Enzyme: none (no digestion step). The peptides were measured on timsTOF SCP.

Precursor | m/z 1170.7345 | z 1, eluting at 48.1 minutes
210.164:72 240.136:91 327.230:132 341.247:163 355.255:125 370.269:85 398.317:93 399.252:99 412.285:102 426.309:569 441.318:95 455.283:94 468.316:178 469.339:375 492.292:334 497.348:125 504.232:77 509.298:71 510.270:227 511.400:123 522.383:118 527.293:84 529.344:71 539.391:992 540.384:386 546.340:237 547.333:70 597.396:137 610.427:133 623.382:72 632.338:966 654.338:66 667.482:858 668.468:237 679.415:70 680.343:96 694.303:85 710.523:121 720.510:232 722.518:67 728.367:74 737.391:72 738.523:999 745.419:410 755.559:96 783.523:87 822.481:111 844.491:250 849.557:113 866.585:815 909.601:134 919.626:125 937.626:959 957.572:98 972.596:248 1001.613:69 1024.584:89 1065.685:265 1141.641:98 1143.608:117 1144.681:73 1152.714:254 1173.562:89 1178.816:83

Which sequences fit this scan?
VVKVLKAQAQS
Assignment confidence: near certain, 99%

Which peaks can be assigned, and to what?
a4 398.317, b4 426.309, y5 504.232, a5 511.400, b5 539.391, y6 632.338, b6 667.482, a7 710.523, b7-H2O 720.510, b7 738.523, y7 745.419, y8 844.491, b8-NH3 849.557, b8 866.585, b9-H2O 919.626, b9 937.626, y9 972.596, b10 1065.685, parent-H2O 1152.714

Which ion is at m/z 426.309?
Ion b4 is the peak at m/z 426.309: the first 4 residues (VVKV), charge 1+.

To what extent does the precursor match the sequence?
Using the theoretical m/z of 1170.7205, one obtains an error of +12.0 ppm.

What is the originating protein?
Large ribosomal subunit protein eL34 (RPL34, P49207), residues 103 to 113.

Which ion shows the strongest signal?
The annotation at m/z 738.523 is b7, which stands for the first 7 residues (VVKVLKA), charge 1+.